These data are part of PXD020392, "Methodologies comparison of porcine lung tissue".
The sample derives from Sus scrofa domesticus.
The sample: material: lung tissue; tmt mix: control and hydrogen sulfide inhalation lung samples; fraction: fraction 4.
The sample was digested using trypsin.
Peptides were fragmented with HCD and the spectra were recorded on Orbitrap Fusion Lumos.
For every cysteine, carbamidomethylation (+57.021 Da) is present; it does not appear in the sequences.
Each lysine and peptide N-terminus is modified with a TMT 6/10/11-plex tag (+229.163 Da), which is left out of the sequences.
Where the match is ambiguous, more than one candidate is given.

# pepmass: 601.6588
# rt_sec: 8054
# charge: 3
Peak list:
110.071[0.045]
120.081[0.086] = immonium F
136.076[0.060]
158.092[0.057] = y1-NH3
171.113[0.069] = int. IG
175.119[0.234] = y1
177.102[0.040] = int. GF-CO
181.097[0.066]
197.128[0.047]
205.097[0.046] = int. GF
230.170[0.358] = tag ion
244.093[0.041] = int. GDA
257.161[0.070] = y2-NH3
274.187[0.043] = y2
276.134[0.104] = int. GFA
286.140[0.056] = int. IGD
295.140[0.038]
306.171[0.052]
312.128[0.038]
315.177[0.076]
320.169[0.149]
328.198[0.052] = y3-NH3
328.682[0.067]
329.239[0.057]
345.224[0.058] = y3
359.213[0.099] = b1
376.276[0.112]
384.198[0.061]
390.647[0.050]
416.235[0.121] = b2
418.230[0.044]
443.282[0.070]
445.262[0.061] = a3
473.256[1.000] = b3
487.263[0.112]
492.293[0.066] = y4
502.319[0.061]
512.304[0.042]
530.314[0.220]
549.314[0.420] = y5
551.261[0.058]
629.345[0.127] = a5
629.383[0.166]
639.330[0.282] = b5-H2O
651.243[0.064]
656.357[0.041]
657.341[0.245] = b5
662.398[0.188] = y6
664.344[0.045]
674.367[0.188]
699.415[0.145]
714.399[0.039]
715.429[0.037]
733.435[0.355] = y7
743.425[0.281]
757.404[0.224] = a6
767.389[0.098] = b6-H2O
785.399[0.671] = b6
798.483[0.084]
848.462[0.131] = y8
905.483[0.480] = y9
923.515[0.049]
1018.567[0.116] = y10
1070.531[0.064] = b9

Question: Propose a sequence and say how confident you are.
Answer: EGGPSQIGDALGFAVR
Estimated probability: 99%
Apparently also in the isolation window: VNSVNPTVVLTAM[+15.9949]GR (3+, m/z 601.67): b2 at 443.282, b3 at 530.314, y5 at 551.261, b4 at 629.383, y6 at 664.344, b5 at 743.425